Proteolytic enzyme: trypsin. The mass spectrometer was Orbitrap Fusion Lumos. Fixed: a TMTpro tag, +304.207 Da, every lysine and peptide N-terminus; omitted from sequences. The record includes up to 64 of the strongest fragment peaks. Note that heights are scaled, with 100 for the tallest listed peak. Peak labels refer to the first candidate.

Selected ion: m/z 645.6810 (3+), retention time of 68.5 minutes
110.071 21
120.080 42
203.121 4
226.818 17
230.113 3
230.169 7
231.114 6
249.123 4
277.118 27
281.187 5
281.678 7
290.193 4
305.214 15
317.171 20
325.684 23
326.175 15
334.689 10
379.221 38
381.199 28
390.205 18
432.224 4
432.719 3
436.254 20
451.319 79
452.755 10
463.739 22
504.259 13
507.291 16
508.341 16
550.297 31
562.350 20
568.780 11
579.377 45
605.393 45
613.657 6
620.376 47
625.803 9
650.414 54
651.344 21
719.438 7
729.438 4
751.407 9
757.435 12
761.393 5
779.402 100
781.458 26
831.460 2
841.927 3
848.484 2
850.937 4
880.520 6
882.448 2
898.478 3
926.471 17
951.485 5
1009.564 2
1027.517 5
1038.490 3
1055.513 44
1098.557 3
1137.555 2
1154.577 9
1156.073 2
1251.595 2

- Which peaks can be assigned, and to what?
  451.319 is y1, 579.377 is y2, 290.193 is y2 2+, 650.414 is y3, 781.458 is y4, 880.520 is y5, 1009.564 is y6, 436.254 is b1, 550.297 is b2, 651.344 is b3, 779.402 is b4, 926.471 is b5, 1055.513 is b6, 1154.577 is b7, 562.350 is y2-NH3, 281.678 is y2-NH3 2+, 761.393 is b4-H2O, 1038.490 is b6-NH3, 1137.555 is b7-NH3, 751.407 is a4, 898.478 is a5, 1027.517 is a6, 203.121 is internal-VM-CO, 230.113 is internal-TQ, 231.114 is internal-VM, 249.123 is internal-FE-CO, 277.118 is internal-FE, 120.080 is immonium F, 305.214 is whole tag

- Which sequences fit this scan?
  MNTQFEVMAQK
How sure: near certain
Alternative assignments: none close

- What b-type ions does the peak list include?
  b1, b2, b3, b4, b5, b6 and b7.

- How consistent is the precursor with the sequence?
  A theoretical m/z of 645.6823 puts the error at -2.0 ppm.

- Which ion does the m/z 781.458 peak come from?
  Peak m/z 781.458 -> y4: the last 4 residues (MAQK), charge 1+.